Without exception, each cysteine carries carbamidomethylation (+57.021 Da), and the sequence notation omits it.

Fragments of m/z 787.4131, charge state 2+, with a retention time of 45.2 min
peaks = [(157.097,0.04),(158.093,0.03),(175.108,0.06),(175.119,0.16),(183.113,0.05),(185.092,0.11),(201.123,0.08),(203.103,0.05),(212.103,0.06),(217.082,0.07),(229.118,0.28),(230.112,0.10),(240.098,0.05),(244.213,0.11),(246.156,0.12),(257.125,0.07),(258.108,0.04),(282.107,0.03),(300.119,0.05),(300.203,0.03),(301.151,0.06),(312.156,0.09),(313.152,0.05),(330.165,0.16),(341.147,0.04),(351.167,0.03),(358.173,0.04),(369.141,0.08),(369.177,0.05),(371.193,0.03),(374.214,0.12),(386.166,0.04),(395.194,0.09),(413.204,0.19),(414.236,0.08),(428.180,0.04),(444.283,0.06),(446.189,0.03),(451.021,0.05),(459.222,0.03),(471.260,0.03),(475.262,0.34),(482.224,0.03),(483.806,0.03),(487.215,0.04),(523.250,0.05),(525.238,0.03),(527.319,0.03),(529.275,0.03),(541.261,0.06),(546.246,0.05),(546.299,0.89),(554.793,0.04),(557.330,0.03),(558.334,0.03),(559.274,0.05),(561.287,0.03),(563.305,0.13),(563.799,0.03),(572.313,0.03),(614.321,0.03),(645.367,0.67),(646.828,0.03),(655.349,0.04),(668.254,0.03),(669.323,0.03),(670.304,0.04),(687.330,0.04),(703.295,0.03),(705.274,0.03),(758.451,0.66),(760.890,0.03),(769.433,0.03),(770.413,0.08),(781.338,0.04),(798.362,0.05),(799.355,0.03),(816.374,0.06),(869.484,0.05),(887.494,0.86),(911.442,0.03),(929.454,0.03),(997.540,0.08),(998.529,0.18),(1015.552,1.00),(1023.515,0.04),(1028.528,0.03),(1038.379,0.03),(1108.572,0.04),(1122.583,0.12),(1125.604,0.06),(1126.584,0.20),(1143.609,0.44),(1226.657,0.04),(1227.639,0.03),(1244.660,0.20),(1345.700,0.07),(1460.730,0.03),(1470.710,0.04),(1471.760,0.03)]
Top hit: LDTTQQELVATQAR
Conf.: 99%
Also possible: none in contention
Modifications: none | Theoretical neutral mass: 1572.8107 Da | Matched intensity: 82% | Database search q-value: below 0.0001 | Source protein: Myosin heavy chain (EHI_140720, C4M3P4) | Protein's organism: Entamoeba histolytica | Measured neutral mass: 1572.812 Da | Order not shown by the fragments: none
Ions assigned:
y_1	175.119
y_2	246.156
y_3	374.214
y_4	475.262
y_5	546.299
y_6	645.367
y_7	758.451
y_8	887.494
y_9	1015.552
y_10	1143.609
y_10++	572.313
y_11	1244.660
y_12	1345.700
y_13	1460.730
b_2	229.118
b_3	330.165
b_5	559.274
b_6	687.330
b_7	816.374
b_8	929.454
b_9	1028.528
y_1-NH3	158.093
y_5-NH3	529.275
y_8-H2O	869.484
y_9-H2O	997.540
y_9-NH3	998.529
y_10-H2O	1125.604
y_10-NH3	1126.584
y_10-H2O++	563.305
y_10-NH3++	563.799
y_11-H2O	1226.657
y_11-NH3	1227.639
y_11-NH3++	614.321
b_3-H2O	312.156
b_4-H2O	413.204
b_5-H2O	541.261
b_6-H2O	669.323
b_6-NH3	670.304
b_7-H2O	798.362
b_8-H2O	911.442
a_2	201.123
TT-CO internal	175.108
TT-H2O internal	185.092
TT internal	203.103
TQ-H2O internal	212.103
DT internal	217.082
TQ internal	230.112
QE-H2O internal	240.098
QQ internal	257.125
QE internal	258.108
ATQ internal	301.151
TQQ internal	358.173
QEL internal	371.193
QQE internal	386.166
DTTQ internal	446.189
TTQQ internal	459.222
TQQE internal	487.215

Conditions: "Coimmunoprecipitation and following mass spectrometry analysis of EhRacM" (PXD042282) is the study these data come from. The material is from Entamoeba histolytica HM-1:IMSS. Protein cleavage by trypsin. Spectra from Orbitrap Fusion Lumos.